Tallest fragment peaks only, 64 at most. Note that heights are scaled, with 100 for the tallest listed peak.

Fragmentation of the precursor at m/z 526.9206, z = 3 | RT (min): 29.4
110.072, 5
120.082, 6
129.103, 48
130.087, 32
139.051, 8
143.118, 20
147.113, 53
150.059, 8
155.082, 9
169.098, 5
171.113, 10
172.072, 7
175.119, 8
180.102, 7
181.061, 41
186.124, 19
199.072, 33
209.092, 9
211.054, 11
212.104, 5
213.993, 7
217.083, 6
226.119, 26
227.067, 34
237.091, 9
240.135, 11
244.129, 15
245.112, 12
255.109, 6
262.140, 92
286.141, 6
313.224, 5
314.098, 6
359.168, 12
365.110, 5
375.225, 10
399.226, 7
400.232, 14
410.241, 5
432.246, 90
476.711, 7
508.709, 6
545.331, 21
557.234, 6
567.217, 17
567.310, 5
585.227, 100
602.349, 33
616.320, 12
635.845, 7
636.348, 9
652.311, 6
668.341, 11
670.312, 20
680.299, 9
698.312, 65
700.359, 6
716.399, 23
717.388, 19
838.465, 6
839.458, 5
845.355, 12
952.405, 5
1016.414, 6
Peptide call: EDSDRLM(+15.99)NGLGIDK (confidence 99%)
Modifications: oxidation on M7 | Monoisotopic mass: 1577.7355 Da | Mass error: +2.8 ppm | Species: Homo sapiens | Residues whose order the peaks leave open: E1-M7
Peaks accounted for:
y1	147.113
y2	262.140
y3	375.225
y4	432.246
y5	545.331
y6	602.349
y7	716.399
y1-H2O	129.103
y1-NH3	130.087
y2-H2O	244.129
y2-NH3	245.112
b2-H2O	227.067
b3-H2O	314.098
b5-H2O	585.227
b6-H2O	698.312
b7-H2O	845.355
b9-H2O	1016.414
b9-H2O²⁺	508.709
a2	217.083
internal GL-CO	143.118
internal GL	171.113
internal NG	172.072
internal GID	286.141
internal SDR	359.168
internal LGID	399.226

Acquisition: Taxonomy: Homo sapiens. The peptides come from proteins digested with trypsin. Dissociation method: HCD.